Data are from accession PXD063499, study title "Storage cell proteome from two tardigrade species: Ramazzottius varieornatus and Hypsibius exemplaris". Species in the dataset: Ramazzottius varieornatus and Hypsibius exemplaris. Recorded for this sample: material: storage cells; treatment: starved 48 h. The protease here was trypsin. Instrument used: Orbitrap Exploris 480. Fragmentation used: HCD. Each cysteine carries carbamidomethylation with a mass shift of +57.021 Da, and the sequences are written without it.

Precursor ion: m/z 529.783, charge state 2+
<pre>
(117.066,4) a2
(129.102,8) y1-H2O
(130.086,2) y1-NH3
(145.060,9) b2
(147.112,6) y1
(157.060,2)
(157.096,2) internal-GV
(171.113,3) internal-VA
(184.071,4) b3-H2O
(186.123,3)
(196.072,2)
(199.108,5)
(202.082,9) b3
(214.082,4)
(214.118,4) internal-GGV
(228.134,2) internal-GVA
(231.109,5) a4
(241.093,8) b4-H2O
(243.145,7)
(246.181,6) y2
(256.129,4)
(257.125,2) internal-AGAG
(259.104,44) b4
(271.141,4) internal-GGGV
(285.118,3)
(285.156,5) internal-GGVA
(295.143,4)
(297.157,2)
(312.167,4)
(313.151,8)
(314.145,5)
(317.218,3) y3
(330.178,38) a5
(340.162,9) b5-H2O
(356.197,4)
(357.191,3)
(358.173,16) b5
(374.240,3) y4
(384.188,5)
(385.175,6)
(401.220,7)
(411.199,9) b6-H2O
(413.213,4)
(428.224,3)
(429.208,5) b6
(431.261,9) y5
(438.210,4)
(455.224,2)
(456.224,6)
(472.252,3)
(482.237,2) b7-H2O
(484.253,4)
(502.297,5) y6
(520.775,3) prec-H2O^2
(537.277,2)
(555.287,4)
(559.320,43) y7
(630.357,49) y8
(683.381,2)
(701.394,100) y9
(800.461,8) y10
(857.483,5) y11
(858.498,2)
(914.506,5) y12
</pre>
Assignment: SGGGVAAGAGGAVK [99%]
Chemical formula: C43H75N15O16; Monoisotopic mass: 1057.5516 Da; Share of listed intensity explained: 80%; Backbone bonds with an ion: 12 of 13; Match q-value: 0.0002; Protein match: Large ribosomal subunit protein uL23 N-terminal domain-containing protein (RvY_15407-1, A0A1D1W1L7); Protein's organism: Ramazzottius varieornatus; Observed mass: 1057.551 Da; Residues the ladder does not order: S1-G2